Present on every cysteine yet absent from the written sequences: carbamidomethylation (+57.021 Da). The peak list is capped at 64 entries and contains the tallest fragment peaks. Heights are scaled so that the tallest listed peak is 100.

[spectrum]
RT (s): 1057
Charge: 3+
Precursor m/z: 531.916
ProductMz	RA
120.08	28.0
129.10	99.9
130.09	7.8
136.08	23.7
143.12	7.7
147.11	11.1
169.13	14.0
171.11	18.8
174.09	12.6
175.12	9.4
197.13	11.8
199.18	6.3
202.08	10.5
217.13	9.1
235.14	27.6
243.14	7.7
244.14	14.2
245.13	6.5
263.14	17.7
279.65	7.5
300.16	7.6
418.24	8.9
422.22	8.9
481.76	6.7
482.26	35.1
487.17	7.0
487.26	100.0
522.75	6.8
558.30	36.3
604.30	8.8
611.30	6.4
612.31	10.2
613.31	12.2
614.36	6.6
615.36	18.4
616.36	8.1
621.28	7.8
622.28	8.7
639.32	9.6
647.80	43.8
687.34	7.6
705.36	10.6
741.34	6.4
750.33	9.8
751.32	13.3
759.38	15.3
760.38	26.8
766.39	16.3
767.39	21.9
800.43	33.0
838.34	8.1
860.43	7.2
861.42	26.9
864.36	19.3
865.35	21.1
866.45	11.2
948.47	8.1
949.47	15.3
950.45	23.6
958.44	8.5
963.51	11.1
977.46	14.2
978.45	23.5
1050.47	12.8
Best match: LGEPFDETTADDRK - confident
Elemental formula: C67H104N18O27 | Calculated mass: 1592.7318 Da | Matched intensity: 25% | Bonds covered: 7 of 13 | Order taken from the database: L1-G2, P4-F5, D6-T8, A10-D11, D12-R13
Fragment annotation: 147.11 is y1, 418.24 is y3, 604.30 is y5, 705.36 is y6, 1050.47 is y9, 647.80 is y11++, 171.11 is b2, 300.16 is b3, 129.10 is y1-H2O, 130.09 is y1-NH3, 687.34 is y6-H2O, 143.12 is a2, 120.08 is imm. F

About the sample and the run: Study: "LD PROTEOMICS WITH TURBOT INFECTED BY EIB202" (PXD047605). Taxon: Scophthalmus maximus. Conditions of this sample: material: liver lipid droplets; time: 48 hours post-injection; treatment: PBS injection (control). Protease for the digest: trypsin. MS instrument: Q Exactive HF | fragmentation: HCD.